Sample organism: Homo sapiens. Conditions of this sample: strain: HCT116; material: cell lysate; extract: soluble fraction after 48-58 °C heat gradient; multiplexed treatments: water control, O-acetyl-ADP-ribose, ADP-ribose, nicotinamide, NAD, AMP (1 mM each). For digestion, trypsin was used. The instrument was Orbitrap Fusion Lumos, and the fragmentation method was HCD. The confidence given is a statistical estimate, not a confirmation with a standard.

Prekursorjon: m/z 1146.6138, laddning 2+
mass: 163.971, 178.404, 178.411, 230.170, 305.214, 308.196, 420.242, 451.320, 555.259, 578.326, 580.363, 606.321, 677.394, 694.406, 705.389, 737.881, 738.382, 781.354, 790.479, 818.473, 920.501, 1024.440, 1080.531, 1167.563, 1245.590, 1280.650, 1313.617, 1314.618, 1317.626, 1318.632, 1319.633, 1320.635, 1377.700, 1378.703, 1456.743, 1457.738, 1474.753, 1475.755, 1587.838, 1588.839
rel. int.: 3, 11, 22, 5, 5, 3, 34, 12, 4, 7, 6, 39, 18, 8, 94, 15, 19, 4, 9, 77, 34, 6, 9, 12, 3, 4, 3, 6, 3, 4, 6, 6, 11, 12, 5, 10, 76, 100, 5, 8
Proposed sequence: (tmtpro)-DWVIPPISC(cam)PENEK(tmtpro)
Posterior probability: 99%
Mods: a TMTpro tag on the N-terminus, carbamidomethylation on C9 and a TMTpro tag on K14
Chemical formula: C91[13C]14H164N20[15N]4O30S
Calculated mass: 2291.2117 Da
Error: +0.6 ppm
Intensity explained: 89%
Bond coverage: 12 of 13
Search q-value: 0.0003
Taxon: Homo sapiens
Observed mass: 2291.213 Da
Peak annotations: 451.32 is y1 | 580.36 is y2 | 694.41 is y3 | 920.50 is y5 | 1080.53 is y6 | 1167.56 is y7 | 1280.65 is y8 | 1377.70 is y9 | 1474.75 is y10 | 737.88 is y10 2+ | 1587.84 is y11 | 420.24 is b1 | 606.32 is b2 | 705.39 is b3 | 818.47 is b4 | 1456.74 is y10-H2O | 1457.74 is y10-NH3 | 578.33 is a2 | 677.39 is a3 | 790.48 is a4 | 308.20 is internal IPP | 555.26 is internal PPISC(cam) | 305.21 is cleaved tag | 738.38 is y10 2+ isotope | 1378.70 is y9 isotope | 1475.76 is y10 isotope | 1588.84 is y11 isotope